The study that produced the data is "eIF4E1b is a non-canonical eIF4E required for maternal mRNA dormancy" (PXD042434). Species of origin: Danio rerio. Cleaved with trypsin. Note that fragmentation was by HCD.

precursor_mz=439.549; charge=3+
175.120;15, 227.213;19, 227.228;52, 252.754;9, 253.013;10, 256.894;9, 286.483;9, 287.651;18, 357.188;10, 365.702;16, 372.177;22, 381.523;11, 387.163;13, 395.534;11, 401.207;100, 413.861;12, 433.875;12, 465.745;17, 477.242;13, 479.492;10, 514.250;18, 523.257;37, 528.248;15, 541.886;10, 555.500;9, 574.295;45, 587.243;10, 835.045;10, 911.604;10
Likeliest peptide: DRDAERPSGASR (0.99)
Modified residues: none
Backbone bonds with an ion: 8 of 11
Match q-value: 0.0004
Precursor neutral mass: 1315.625 Da
Residues the ladder does not order: A4-E5, S8-A10
Fragment matches:
ion	m/z
y1 +R	175.120
y5	477.242
y6 +P	574.295
y6^2	287.651
y7^2 +R	365.702
y9^2 +AE	465.745
y10^2 +D	523.257
y11^3 +R	401.207
b3 +DRD	387.163
b5 +AE	587.243
b6^2 +R	372.177
b10^2	528.248
y7-17^2	357.188
y10-18^2	514.250
p-17^3	433.875